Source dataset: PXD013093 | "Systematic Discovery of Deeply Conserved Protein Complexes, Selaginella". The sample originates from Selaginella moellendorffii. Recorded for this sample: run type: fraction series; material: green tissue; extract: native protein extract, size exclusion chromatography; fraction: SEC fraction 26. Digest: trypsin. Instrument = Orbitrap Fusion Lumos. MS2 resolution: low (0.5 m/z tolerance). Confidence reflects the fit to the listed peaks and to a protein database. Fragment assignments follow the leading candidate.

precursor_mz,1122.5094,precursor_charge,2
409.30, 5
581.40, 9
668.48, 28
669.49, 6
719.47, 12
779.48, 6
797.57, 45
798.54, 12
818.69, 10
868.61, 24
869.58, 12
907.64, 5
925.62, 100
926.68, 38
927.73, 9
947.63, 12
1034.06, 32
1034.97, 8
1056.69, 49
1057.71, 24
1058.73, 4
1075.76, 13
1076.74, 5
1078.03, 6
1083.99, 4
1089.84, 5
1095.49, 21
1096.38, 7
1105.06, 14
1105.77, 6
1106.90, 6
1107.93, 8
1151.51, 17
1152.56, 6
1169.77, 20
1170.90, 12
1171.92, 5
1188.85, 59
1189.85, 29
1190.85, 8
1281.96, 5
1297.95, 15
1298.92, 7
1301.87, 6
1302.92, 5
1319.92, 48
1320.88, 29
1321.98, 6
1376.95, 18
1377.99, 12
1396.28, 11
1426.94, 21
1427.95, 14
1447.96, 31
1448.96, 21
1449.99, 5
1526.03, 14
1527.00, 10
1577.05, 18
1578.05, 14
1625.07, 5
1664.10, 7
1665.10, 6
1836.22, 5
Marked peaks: 581.40 = y5 | 668.48 = y6 | 797.57 = y7 | 868.61 = y8 | 925.62 = y9 | 1056.69 = y10 | 1169.77 = y11 | 1297.95 = y12 | 1426.94 = y13 | 1526.03 = y14 | 1625.07 = y15 | 719.47 = b6 | 818.69 = b7 | 947.63 = b8 | 1075.76 = b9 | 1188.85 = b10 | 1319.92 = b11 | 1376.95 = b12 | 1447.96 = b13 | 1577.05 = b14 | 1664.10 = b15 | 907.64 = y9-H2O | 1301.87 = b11-H2O | 669.49 = y6 isotope | 798.54 = y7 isotope | 869.58 = y8 isotope | 926.68 = y9 isotope | 1076.74 = b9 isotope | 1170.90 = y11 isotope | 1189.85 = b10 isotope | 1298.92 = y12 isotope | 1320.88 = b11 isotope | 1377.99 = b12 isotope | 1427.95 = y13 isotope | 1448.96 = b13 isotope | 1527.00 = y14 isotope | 1578.05 = b14 isotope | 1665.10 = b15 isotope
What it could be: {"DEFVEVVEQLMGAESGDSFR": 0.99}
Mods: none
Calculated monoisotopic mass: 2243.0052 Da
Precursor error: -0.4 ppm
Backbone bonds with an ion: 11 of 19
Neutral mass: 2243.004 Da